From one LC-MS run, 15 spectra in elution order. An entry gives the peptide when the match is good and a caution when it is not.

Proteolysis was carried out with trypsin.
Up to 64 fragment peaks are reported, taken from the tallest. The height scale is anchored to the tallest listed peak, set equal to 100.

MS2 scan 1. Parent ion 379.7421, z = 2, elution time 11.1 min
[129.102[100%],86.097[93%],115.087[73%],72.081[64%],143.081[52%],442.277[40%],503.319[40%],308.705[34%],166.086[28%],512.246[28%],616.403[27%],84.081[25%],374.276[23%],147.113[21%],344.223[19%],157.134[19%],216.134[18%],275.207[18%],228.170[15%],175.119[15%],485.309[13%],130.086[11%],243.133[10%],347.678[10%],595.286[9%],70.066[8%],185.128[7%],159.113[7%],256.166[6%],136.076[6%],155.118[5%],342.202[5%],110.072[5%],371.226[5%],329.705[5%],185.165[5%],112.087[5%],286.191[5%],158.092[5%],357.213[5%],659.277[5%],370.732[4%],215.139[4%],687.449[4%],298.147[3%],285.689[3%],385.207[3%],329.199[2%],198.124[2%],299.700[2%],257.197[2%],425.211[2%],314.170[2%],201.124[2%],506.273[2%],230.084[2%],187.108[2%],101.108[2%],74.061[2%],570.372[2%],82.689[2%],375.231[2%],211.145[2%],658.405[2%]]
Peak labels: 72.081 imm(V); 84.081 imm(K-NH3); 86.097 imm(L/I); 101.108 imm(K); 115.087 a2; 129.102 y1-H2O; 130.086 y1-NH3; 143.081 b2; 147.113 y1; 157.134 int(AI-CO); 185.128 int(AI); 215.139 int(IE-CO); 228.170 a3; 243.133 int(IE); 256.166 b3; 257.197 y2-H2O; 275.207 y2; 299.700 y5-H2O^2; 308.705 y5^2; 314.170 int(AIE); 342.202 int(IEV); 344.223 y6^2; 357.213 a4; 371.226 precursor-NH3^2; 374.276 y3; 385.207 b4; 485.309 y4-H2O; 503.319 y4; 616.403 y5
Candidates, best first:
- AAIEVKK | very likely
Modified residues: none
Explained intensity: 74%
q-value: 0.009
Measured neutral mass: 757.470 Da

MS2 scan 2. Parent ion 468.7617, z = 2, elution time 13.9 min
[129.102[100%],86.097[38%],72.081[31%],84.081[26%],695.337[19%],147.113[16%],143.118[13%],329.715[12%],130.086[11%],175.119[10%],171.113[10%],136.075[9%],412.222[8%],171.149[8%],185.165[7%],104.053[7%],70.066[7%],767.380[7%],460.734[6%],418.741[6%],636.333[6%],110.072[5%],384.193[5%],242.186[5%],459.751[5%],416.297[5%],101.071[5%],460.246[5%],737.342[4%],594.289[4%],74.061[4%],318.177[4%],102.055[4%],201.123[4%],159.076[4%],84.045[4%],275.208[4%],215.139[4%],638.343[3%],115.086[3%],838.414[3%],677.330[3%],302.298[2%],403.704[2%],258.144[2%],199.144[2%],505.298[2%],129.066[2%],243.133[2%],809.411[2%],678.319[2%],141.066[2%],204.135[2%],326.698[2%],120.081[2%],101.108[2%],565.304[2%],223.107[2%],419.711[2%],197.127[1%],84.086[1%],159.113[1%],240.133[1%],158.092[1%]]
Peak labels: 74.061 imm(T); 84.045 imm(E-H2O); 84.081 imm(K-NH3); 86.097 imm(L/I); 101.108 imm(K); 102.055 imm(E); 120.081 imm(F); 129.102 y1-H2O; 130.086 y1-NH3; 147.113 y1; 204.135 y2; 242.186 b2; 318.177 y3; 403.704 y7-NH3^2; 412.222 y7^2; 459.751 precursor-H2O^2; 460.246 precursor-NH3^2; 594.289 y5; 677.330 y6-H2O; 695.337 y6
Candidates, best first:
- IKTFENGK | very likely
Modified residues: none
Explained intensity: 55%
Measured neutral mass: 935.509 Da

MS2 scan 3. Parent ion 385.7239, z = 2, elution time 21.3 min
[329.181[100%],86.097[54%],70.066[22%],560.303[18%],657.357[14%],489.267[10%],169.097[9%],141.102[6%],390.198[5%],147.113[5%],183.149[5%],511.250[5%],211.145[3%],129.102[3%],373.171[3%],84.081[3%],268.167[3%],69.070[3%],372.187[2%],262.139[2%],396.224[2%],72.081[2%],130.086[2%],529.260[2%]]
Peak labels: 70.066 imm(P); 72.081 imm(V); 84.081 imm(K-NH3); 86.097 imm(L/I); 129.102 y1-H2O; 130.086 y1-NH3; 141.102 int(PA-CO); 147.113 y1; 169.097 int(PA); 183.149 a2; 211.145 b2; 262.139 y2; 268.167 int(PAV); 329.181 y6^2; 372.187 y3-H2O; 373.171 y3-NH3; 390.198 y3; 396.224 int(PAVQ); 489.267 y4; 511.250 int(PAVQD); 560.303 y5; 657.357 y6
Candidates, best first:
- IPAVQDK | very likely
Modified residues: none
Explained intensity: 98%
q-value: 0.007
Measured neutral mass: 769.433 Da

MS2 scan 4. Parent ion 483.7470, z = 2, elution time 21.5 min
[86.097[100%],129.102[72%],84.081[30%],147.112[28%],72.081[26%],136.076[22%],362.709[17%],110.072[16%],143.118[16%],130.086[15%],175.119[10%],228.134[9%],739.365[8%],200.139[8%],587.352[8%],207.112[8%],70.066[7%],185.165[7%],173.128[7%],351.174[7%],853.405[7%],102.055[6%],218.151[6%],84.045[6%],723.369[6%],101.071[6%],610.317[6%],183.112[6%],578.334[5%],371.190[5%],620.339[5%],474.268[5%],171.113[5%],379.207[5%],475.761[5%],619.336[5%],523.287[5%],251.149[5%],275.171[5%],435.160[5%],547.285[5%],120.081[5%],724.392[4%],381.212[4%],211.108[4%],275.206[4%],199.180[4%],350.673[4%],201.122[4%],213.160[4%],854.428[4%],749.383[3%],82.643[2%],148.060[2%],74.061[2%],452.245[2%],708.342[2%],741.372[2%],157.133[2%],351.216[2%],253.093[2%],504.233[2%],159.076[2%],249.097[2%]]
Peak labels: 84.045 imm(E-H2O); 84.081 imm(K-NH3); 86.097 imm(L/I); 102.055 imm(E); 129.102 y1-H2O; 130.086 y1-NH3; 136.076 imm(Y); 147.112 y1; 200.139 a2; 201.122 y2-NH3; 211.108 b2-NH3; 218.151 y2; 228.134 b2; 381.212 y3; 452.245 y4; 523.287 y5; 610.317 y6; 739.365 y7; 853.405 y8
Candidates, best first:
- INESAAYAK | near certain
Modified residues: none
Explained intensity: 57%
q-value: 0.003
Measured neutral mass: 965.479 Da

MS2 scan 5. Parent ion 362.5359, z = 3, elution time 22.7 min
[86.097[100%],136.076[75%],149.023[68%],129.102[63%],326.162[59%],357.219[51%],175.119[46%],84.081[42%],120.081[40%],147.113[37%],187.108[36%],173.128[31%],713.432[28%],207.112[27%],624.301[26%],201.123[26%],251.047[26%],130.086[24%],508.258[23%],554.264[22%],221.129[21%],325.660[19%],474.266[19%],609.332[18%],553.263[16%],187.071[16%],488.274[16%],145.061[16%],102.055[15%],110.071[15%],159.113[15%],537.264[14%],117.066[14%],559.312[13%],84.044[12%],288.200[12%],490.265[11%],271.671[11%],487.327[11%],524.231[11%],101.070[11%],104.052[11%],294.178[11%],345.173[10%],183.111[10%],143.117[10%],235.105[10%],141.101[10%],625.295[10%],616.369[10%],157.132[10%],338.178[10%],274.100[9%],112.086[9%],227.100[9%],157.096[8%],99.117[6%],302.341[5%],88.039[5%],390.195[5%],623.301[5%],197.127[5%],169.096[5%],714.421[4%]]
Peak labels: 84.044 imm(E-H2O); 84.081 imm(K-NH3); 86.097 imm(L/I); 102.055 imm(E); 112.086 imm(R-NH3); 117.066 a2; 145.061 b2; 175.119 y1; 274.100 b3; 487.327 y4; 616.369 y5
Candidates, best first:
- SGEPVEKIAR | toss-up
Measured neutral mass: 1084.586 Da

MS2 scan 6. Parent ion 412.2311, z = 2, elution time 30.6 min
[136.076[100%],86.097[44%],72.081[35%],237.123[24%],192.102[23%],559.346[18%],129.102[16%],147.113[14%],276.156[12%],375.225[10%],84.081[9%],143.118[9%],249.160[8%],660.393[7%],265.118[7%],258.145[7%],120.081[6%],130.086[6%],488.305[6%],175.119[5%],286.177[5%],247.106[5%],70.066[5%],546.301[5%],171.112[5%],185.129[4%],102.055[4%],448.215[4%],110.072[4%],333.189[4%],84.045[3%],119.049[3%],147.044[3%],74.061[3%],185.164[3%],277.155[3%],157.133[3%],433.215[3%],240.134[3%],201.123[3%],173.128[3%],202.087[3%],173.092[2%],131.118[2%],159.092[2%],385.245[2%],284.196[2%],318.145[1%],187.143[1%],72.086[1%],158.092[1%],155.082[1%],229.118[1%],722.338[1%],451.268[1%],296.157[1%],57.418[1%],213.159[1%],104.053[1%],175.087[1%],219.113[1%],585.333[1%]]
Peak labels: 72.081 imm(V); 74.061 imm(T); 84.045 imm(E-H2O); 84.081 imm(K-NH3); 86.097 imm(L/I); 102.055 imm(E); 129.102 y1-H2O; 130.086 y1-NH3; 136.076 imm(Y); 147.113 y1; 155.082 int(TA-H2O); 157.133 int(AL-CO); 173.092 int(TA); 185.129 int(AL); 185.164 int(LV-CO); 201.123 int(VE-CO); 213.159 int(LV); 229.118 int(VE); 237.123 a2; 247.106 b2-H2O; 258.145 y2-H2O; 265.118 b2; 276.156 y2; 284.196 int(ALV); 286.177 int(TAL); 318.145 b3-H2O; 375.225 y3; 385.245 int(TALV); 488.305 y4; 559.346 y5; 660.393 y6
Candidates, best first:
- YTALVEK | near certain
Modified residues: none
Explained intensity: 76%
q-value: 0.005
Measured neutral mass: 822.448 Da

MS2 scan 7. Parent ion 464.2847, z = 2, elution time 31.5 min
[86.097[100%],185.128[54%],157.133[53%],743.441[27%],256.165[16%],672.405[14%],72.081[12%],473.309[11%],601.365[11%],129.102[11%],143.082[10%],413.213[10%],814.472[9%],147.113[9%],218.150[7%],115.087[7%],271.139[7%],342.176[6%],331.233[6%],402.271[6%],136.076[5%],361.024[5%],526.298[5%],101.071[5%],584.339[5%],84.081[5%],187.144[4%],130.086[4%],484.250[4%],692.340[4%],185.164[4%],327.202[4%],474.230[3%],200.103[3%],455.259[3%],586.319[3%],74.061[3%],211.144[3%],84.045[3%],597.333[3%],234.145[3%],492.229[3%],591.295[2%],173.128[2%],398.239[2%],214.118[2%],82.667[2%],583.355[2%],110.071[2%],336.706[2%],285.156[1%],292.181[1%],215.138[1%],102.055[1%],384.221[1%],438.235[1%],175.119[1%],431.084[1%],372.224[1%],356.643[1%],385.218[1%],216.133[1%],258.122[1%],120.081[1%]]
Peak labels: 84.045 imm(Q-NH3); 84.081 imm(K-NH3); 86.097 imm(L/I); 101.071 imm(Q); 115.087 int(AA-CO); 129.102 y1-H2O; 130.086 y1-NH3; 143.082 int(AA); 147.113 y1; 157.133 a2; 185.128 b2; 200.103 int(AQ); 214.118 int(AAA); 218.150 y2; 256.165 b3; 271.139 int(AAQ); 327.202 b4; 331.233 y3; 336.706 y7^2; 342.176 int(AAAQ); 372.224 y8^2; 384.221 int(QAAI); 402.271 y4; 438.235 b5-NH3; 455.259 b5; 473.309 y5; 526.298 b6; 584.339 y6-NH3; 597.333 b7; 601.365 y6; 672.405 y7; 743.441 y8; 814.472 y9
Candidates, best first:
- LAAAQAAIAK | near certain
Modified residues: none
Explained intensity: 82%
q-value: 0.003
Measured neutral mass: 926.555 Da

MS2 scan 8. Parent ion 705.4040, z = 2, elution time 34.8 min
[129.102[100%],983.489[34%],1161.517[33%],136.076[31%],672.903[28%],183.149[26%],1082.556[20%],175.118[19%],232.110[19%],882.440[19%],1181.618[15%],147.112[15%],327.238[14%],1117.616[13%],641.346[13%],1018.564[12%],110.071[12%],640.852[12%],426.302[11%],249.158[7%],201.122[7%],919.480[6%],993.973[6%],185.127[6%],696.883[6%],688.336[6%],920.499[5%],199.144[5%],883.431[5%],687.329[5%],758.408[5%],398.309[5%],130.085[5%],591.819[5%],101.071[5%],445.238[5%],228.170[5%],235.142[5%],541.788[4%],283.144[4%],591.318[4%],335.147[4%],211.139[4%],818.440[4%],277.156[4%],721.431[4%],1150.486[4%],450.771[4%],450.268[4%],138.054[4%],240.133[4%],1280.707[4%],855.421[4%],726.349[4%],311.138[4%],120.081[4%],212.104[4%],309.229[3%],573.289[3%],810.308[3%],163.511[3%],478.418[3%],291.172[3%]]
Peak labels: no ion series assigned
Candidates, best first: unidentified
Measured neutral mass: 1408.793 Da

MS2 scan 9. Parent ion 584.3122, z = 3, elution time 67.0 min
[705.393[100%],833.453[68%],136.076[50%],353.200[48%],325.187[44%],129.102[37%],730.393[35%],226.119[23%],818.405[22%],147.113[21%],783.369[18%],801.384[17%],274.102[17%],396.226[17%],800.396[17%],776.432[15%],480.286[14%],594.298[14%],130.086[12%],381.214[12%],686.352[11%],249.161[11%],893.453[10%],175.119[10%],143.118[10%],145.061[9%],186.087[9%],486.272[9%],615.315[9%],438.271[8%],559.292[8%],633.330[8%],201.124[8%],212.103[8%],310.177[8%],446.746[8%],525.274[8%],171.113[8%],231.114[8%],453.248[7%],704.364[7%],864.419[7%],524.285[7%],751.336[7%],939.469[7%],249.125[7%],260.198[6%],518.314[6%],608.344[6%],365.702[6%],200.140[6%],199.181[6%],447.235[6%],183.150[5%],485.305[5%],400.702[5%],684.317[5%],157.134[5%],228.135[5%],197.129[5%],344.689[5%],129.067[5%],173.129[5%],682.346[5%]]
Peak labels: 129.067 int(GA); 129.102 y1-H2O; 130.086 y1-NH3; 136.076 imm(Y); 143.118 int(VA-CO); 147.113 y1; 171.113 int(VA); 186.087 int(AN); 200.140 int(QV-CO); 226.119 int(PQ); 228.135 int(QV); 249.125 a2; 310.177 y2; 325.187 int(PQV); 344.689 y6-NH3^2; 353.200 y6^2; 381.214 y3; 396.226 int(APQV); 400.702 b7-H2O^2; 480.286 y4; 486.272 b4-H2O; 559.292 int(PQVAY); 608.344 y5; 615.315 b5-H2O; 633.330 b5; 686.352 b6-H2O; 704.364 b6; 705.393 y6; 776.432 y7; 800.396 b7-H2O; 801.384 b7-NH3; 818.405 b7; 833.453 y8
Candidates, best first:
- EFKVEANVGAPQVAYK picked at isotope +1 | very likely
Modified residues: none
Explained intensity: 70%
Measured neutral mass: 1749.915 Da (M+1 peak)

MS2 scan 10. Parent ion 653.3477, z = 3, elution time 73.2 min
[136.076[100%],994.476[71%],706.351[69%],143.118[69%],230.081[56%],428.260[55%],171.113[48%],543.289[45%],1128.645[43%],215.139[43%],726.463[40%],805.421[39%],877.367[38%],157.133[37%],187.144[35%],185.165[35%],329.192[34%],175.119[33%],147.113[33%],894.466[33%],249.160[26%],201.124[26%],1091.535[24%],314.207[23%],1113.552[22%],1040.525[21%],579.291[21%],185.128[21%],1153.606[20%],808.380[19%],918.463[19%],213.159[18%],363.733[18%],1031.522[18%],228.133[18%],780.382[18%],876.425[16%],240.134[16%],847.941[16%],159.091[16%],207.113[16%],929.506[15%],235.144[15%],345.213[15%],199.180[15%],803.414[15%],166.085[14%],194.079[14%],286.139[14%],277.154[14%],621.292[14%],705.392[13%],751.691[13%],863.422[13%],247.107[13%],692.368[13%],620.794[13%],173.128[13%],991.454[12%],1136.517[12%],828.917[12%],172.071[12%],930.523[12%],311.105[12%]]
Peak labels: 136.076 imm(Y); 143.118 a2; 171.113 b2; 175.119 y1; 286.139 b3; 329.192 y3; 428.260 y4; 543.289 y5; 706.351 y6; 805.421 y7; 894.466 y16^2; 1040.525 b10; 1128.645 y10; 1153.606 b11
Candidates, best first:
- AVDESAEKPIIVYDVPGR | near certain
Modified residues: none
Explained intensity: 37%
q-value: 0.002
Measured neutral mass: 1957.021 Da

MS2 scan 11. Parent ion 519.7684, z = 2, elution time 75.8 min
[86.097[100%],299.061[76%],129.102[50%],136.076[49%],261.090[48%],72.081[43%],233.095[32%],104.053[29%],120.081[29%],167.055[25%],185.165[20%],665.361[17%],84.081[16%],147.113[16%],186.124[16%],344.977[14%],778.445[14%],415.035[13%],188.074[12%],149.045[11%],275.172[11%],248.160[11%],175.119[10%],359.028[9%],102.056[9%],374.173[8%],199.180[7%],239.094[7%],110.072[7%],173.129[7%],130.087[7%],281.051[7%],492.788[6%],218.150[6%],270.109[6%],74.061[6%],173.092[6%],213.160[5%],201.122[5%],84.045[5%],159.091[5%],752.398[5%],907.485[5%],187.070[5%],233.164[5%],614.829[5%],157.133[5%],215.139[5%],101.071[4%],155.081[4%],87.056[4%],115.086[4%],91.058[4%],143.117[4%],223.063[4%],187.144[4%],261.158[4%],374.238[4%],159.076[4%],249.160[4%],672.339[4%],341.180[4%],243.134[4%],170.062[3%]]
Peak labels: 72.081 imm(V); 84.045 imm(E-H2O); 84.081 imm(K-NH3); 86.097 imm(L/I); 102.056 imm(E); 104.053 imm(M); 120.081 imm(F); 186.124 int(GK); 201.122 y2-NH3; 215.139 int(EL-CO); 218.150 y2; 233.095 a2; 233.164 int(LF-CO); 243.134 int(EL); 261.090 b2; 261.158 int(LF); 275.172 y3; 374.173 b3; 374.238 y4; 665.361 y7; 778.445 y8; 907.485 y9
Candidates, best first:
- MELFGSVGKA | likely
Measured neutral mass: 1037.522 Da

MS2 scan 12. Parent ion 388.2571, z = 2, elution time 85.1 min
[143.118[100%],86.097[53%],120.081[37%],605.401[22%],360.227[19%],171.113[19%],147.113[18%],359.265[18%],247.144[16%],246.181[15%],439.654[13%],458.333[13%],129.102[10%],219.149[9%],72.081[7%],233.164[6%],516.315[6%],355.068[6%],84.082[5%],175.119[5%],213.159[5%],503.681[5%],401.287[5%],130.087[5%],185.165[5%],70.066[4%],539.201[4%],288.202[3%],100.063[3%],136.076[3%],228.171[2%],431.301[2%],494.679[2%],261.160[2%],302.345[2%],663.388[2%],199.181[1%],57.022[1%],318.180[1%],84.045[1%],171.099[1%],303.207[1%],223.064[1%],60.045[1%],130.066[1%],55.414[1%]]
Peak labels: 72.081 imm(V); 84.082 imm(K-NH3); 86.097 imm(L/I); 120.081 imm(F); 129.102 y1-H2O; 130.087 y1-NH3; 143.118 a2; 147.113 y1; 171.113 b2; 185.165 int(VL-CO); 213.159 int(VL); 219.149 int(FV-CO); 228.171 y2-H2O; 233.164 int(LF-CO); 246.181 y2; 247.144 int(FV); 261.160 int(LF); 303.207 y5^2; 318.180 b3; 359.265 y3; 360.227 int(LFV); 458.333 y4; 605.401 y5
Candidates, best first:
- GLFVLVK | toss-up
- GIFVLVK | toss-up
The I/L forms fit the peaks equally well.
Measured neutral mass: 774.500 Da

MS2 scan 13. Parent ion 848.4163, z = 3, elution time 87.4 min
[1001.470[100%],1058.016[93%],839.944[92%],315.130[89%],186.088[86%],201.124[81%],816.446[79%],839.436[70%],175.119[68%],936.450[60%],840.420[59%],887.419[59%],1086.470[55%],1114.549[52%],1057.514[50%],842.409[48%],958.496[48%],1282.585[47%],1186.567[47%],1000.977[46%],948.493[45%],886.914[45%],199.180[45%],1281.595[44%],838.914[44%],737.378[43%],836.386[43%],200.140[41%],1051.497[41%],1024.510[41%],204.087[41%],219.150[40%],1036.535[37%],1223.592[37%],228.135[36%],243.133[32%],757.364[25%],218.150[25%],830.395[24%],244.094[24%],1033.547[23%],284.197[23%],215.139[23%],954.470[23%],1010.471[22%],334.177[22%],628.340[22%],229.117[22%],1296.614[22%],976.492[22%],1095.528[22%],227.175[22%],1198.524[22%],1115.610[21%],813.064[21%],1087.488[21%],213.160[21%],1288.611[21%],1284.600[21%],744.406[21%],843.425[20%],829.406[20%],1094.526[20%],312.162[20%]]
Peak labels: no ion series assigned
Candidates, best first: not identified
Measured neutral mass: 2542.227 Da

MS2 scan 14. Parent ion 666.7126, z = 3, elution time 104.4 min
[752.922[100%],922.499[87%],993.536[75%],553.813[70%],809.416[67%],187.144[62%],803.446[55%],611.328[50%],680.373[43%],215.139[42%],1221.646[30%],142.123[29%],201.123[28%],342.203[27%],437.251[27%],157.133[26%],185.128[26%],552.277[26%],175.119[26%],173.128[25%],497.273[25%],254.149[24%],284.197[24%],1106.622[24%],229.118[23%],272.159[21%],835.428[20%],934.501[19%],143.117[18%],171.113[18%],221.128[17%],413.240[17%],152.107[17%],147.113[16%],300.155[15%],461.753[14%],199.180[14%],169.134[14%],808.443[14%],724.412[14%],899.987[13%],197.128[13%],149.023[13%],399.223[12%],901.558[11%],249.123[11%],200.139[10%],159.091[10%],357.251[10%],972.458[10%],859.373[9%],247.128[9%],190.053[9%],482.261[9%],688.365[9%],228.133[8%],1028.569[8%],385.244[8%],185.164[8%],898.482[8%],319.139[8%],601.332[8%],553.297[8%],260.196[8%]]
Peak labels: no ion series assigned
Candidates, best first: unassigned
Measured neutral mass: 1997.116 Da

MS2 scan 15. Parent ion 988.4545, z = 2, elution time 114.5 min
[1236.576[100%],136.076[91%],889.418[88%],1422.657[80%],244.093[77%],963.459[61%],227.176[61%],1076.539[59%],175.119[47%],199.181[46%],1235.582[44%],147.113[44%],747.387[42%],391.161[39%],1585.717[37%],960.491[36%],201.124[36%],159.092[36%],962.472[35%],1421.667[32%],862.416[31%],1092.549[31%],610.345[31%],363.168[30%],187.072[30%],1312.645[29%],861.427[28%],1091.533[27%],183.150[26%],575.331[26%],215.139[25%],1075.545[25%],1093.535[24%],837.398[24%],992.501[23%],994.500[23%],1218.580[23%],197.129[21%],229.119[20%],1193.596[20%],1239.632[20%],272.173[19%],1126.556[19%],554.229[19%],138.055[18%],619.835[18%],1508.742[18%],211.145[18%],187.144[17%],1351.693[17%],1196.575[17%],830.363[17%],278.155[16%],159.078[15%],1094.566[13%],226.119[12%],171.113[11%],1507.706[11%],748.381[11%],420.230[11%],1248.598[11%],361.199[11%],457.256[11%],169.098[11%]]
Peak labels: no ion series assigned
Candidates, best first: not identified
Measured neutral mass: 1974.894 Da